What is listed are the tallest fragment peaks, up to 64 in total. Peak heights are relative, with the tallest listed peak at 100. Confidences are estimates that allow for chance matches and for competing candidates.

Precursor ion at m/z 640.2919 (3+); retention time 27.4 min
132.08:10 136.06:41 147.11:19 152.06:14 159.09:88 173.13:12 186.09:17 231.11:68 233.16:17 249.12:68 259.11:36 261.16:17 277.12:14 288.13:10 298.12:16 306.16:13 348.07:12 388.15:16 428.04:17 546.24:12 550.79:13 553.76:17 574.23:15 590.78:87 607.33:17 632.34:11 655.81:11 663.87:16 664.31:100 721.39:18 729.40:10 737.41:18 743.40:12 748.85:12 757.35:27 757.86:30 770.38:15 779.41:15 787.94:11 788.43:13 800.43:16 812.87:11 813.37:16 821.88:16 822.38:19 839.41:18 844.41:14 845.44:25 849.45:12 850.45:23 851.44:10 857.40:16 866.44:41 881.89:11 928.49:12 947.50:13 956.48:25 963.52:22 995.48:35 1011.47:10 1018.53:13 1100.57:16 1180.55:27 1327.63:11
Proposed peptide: EFEWFGQESFERAEK
Assignment confidence: confident
PTMs: none | Theoretical neutral mass: 1917.8533 Da | Precursor error: +0.3 ppm | Explained intensity: 54% | Precursor neutral mass: 1917.854 Da
Interpreted peaks:
132.08 10 ?
136.06 41 ?
147.11 19 y1
152.06 14 ?
159.09 88 Imm-W
173.13 12 ?
186.09 17 int(GQ)
231.11 68 ?
233.16 17 ?
249.12 68 a2
259.11 36 b2-H2O
261.16 17 ?
277.12 14 b2
288.13 10 ?
298.12 16 ?
306.16 13 ?
348.07 12 ?
388.15 16 b3-H2O
428.04 17 ?
546.24 12 ?
550.79 13 ?
553.76 17 y9-NH3^2
574.23 15 b4-H2O
590.78 87 y10^2
607.33 17 ?
632.34 11 y5
655.81 11 y11-NH3^2
663.87 16 ?
664.31 100 y11^2
721.39 18 ?
729.40 10 ?
737.41 18 ?
743.40 12 ?
748.85 12 y12-NH3^2
757.35 27 y12^2
757.86 30 y12^2 13C
770.38 15 ?
779.41 15 y6
787.94 11 ?
788.43 13 ?
800.43 16 ?
812.87 11 y13-H2O^2
813.37 16 y13-NH3^2
821.88 16 y13^2
822.38 19 y13^2 13C
839.41 18 ?
844.41 14 ?
845.44 25 ?
849.45 12 ?
850.45 23 ?
851.44 10 ?
857.40 16 ?
866.44 41 y7
881.89 11 ?
928.49 12 ?
947.50 13 ?
956.48 25 ?
963.52 22 ?
995.48 35 y8
1011.47 10 ?
1018.53 13 ?
1100.57 16 ?
1180.55 27 y10
1327.63 11 y11

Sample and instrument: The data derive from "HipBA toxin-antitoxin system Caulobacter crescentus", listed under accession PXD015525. Organism of origin: Caulobacter vibrioides NA1000. Conditions of this sample: strain: NA1000; material: cells; genotype: wild type; time: exponential phase; medium: PYE; extract: SCX fraction, IMAC phosphopeptide enrichment. Protease used: trypsin. The instrument was Q Exactive, and the fragmentation method was HCD.